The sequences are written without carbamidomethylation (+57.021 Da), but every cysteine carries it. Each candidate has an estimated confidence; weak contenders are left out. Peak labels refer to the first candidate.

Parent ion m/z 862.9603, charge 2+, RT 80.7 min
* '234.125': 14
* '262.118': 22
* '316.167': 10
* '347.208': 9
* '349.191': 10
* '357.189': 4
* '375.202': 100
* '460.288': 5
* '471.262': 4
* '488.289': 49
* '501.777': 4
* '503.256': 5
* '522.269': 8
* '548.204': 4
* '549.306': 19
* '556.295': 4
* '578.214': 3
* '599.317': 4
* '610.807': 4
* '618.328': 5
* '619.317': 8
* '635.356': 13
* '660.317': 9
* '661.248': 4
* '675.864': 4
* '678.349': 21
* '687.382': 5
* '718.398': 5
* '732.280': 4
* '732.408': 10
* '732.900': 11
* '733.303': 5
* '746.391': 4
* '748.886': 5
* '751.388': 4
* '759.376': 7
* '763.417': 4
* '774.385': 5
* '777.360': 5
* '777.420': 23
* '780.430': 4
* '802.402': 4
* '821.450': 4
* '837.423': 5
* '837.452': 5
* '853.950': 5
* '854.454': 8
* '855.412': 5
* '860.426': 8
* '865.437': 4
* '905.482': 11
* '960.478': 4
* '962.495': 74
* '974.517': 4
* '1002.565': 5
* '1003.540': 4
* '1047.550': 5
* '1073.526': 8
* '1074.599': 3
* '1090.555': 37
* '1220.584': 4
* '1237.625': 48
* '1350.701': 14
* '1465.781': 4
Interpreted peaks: {"y_3 +AMK": 349.19, "y_5 +SI": 549.31, "y_6 +E": 678.35, "y_7 +V": 777.42, "y_8 +Q": 905.48, "y_9 +G": 962.50, "y_10 +Q": 1090.56, "y_11 +F": 1237.63, "y_11²⁺": 619.32, "y_12 +I": 1350.70, "y_12²⁺": 675.86, "y_13²⁺ +L": 732.41, "b_2 +NF": 262.12, "b_3 +L": 375.20, "b_4 +I": 488.29, "b_5 +F": 635.36, "b_6 +Q": 763.42, "b_9 +GQV": 1047.55, "y_10-NH3": 1073.53, "y_11-NH3": 1220.58, "y_11-NH3²⁺": 610.81, "b_3-H2O": 357.19, "b_4-NH3": 471.26, "b_5-NH3": 618.33, "b_6-NH3": 746.39, "a_2": 234.13, "a_3": 347.21, "prec-H2O²⁺": 853.95, "prec-NH3²⁺": 854.45, "int(IAM)": 316.17}
Possible sequences:
* NFLIFQGQVESIAMK [99%]
Modifications: none | Formula: C79H125N19O22S | Intensity explained: 77% | Bond coverage: 10 of 14 | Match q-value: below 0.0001 | Observed mass: 1723.906 Da

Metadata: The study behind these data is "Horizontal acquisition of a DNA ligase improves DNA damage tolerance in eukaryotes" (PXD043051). The biological source of the sample is Adineta vaga. Recorded for this sample: material: whole animal soluble protein extract. Proteolytic enzyme: trypsin. The instrument used was timsTOF Pro.